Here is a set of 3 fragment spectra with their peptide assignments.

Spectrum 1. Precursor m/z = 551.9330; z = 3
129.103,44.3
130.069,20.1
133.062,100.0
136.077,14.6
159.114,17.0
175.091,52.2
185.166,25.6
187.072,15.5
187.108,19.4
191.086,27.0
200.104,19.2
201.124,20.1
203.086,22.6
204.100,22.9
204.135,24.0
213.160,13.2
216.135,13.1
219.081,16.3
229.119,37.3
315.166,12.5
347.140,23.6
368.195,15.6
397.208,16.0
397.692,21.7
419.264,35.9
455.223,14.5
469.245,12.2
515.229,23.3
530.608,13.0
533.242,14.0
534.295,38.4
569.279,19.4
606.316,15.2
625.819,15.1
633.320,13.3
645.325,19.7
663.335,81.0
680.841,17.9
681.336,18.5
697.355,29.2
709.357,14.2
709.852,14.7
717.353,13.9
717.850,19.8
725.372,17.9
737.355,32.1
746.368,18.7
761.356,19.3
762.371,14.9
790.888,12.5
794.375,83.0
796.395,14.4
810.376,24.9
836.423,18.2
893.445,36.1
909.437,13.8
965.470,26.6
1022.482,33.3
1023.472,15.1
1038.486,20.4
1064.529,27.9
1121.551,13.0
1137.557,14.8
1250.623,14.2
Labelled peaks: 204.135 (y2); 419.264 (y4); 534.295 (y5); 663.335 (y6); 794.375 (y7); 397.692 (y7++); 893.445 (y8); 1022.482 (y9); 1121.551 (y10); 219.081 (b2); 347.140 (b3); 533.242 (b5); 761.356 (b7); 129.103 (y1-H2O); 187.108 (y2-NH3); 645.325 (y6-H2O); 709.357 (y13-H2O++); 709.852 (y13-NH3++); 469.245 (b5-CH4SO); 515.229 (b5-H2O); 697.355 (b7-CH4SO); 191.086 (a2); 315.166 (QSV internal)
Suggested sequence: M(ox)AQSVVEVMEDSKGK
Match probability: 0.99
Error: +1.3 ppm
Bond coverage: 10 of 14
From protein: V-type proton ATPase subunit C 2 (ATP6V1C2, Q8NEY4)
Position in protein: 71-85
Residues the ladder does not order: M1-A2, S4-V5, S12-K13, G14-K15

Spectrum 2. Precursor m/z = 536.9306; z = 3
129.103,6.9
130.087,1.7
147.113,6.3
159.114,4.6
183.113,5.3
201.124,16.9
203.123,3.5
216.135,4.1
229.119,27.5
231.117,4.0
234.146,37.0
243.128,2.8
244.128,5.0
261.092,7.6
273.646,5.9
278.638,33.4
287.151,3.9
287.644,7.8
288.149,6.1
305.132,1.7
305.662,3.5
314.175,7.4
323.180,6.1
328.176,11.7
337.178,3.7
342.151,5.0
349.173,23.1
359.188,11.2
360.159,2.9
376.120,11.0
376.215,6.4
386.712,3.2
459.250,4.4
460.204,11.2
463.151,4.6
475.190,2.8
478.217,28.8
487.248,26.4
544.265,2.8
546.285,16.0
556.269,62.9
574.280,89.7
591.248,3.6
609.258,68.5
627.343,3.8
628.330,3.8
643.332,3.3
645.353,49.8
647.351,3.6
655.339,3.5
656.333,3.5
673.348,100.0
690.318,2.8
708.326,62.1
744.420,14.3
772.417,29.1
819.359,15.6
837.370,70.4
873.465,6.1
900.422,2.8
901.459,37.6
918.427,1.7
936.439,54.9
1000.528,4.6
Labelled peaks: 147.113 (y1); 234.146 (y2); 349.173 (y3); 478.217 (y4); 609.258 (y5); 305.132 (y5++); 708.326 (y6); 837.370 (y7); 936.439 (y8); 288.149 (b2); 359.188 (b3); 487.248 (b4); 244.128 (b4++); 574.280 (b5); 287.644 (b5++); 673.348 (b6); 337.178 (b6++); 772.417 (b7); 386.712 (b7++); 901.459 (b8); 1000.528 (b9); 129.103 (y1-H2O); 130.087 (y1-NH3); 216.135 (y2-H2O); 460.204 (y4-H2O); 591.248 (y5-H2O); 690.318 (y6-H2O); 819.359 (y7-H2O); 918.427 (y8-H2O); 556.269 (b5-H2O); 278.638 (b5-H2O++); 655.339 (b6-H2O); 328.176 (b6-H2O++); 459.250 (a4); 546.285 (a5); 645.353 (a6); 744.420 (a7); 873.465 (a8); 201.124 (VE-CO internal); 203.123 (VM-CO internal); 229.119 (VE internal); 231.117 (VM internal); 261.092 (ME internal); 342.151 (EVM-H2O internal); 360.159 (EVM internal); 376.120 (MED internal); 463.151 (MEDS internal); 475.190 (VMED internal)
Suggested sequence: RMAQSVVEVMEDSK
Match probability: 0.99
Error: +3.3 ppm
Bond coverage: 12 of 13
From protein: V-type proton ATPase subunit C 2 (ATP6V1C2, Q8NEY4)
Position in protein: 70-83
Residues the ladder does not order: R1-M2

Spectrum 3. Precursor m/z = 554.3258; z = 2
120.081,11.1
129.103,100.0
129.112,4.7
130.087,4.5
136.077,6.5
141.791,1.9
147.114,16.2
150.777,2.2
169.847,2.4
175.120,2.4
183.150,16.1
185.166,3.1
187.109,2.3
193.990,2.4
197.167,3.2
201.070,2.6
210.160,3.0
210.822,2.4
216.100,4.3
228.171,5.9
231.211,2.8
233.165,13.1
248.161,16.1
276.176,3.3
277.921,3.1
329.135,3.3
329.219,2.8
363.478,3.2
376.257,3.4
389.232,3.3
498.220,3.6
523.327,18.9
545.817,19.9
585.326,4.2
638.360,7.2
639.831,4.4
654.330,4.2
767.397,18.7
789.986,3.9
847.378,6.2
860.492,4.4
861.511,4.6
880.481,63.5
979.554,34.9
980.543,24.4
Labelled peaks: 147.114 (y1); 248.161 (y2); 376.257 (y3); 523.327 (y4); 638.360 (y5); 767.397 (y6); 880.481 (y7); 979.554 (y8); 228.171 (b2); 585.326 (b5); 860.492 (b7); 129.103 (y1-H2O); 130.087 (y1-NH3); 210.160 (b2-H2O); 545.817 (prec-NH3++); 120.081 (immonium F)
Suggested sequence: KVIEDFKTK
Match probability: 0.99
Error: +3.1 ppm
Bond coverage: 8 of 8
From protein: V-type proton ATPase subunit C 2 (ATP6V1C2, Q8NEY4)
Position in protein: 231-239
Residues the ladder does not order: none

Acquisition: Organism of origin: Homo sapiens. Digestion was done with trypsin. Ions fragmented via HCD.